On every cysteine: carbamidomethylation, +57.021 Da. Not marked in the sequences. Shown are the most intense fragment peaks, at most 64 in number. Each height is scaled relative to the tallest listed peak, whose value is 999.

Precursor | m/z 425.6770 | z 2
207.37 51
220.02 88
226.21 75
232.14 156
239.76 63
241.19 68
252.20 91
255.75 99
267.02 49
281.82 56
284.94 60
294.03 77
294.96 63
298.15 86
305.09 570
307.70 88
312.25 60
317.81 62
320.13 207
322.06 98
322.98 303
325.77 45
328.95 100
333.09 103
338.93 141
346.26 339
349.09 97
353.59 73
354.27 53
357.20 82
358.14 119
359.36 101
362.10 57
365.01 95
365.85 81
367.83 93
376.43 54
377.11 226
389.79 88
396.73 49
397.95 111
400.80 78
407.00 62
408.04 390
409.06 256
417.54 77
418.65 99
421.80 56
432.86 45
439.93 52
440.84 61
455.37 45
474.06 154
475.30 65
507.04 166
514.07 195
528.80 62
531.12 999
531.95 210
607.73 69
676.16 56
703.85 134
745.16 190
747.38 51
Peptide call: DGM(+15.99)GQNGR
ID confidence: 0.99
Modified residues: oxidation on M3 | Theoretical neutral mass: 849.3399 Da | Precursor mass error: -0.5 ppm | Matched intensity: 29% | Bond coverage: 5 of 7 | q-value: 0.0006 | Source protein: Urease subunit alpha (ureC, P77837) | Location: 52-59 | Observed mass: 849.339 Da | Residues whose order the peaks leave open: D1-M3
Peak labels: y2 at 232.14; b3 at 320.13; y3 at 346.26; b4 at 377.11; y4 at 474.06; y5 at 531.12; y5 13C at 531.95; b7 at 676.16

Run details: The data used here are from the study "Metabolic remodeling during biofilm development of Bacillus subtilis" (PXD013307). The biological source of the sample is Bacillus subtilis subsp. subtilis NCIB 3610 = ATCC 6051 = DSM 10. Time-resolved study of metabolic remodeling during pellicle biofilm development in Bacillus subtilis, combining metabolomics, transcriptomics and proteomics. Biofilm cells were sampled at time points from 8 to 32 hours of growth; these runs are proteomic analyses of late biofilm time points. Sample details: strain: NCIB 3610; material: pellicle biofilm cells; time: 32 h. enzyme=trypsin. Acquired with HCD fragmentation. Fragment tolerance: 0.5 m/z.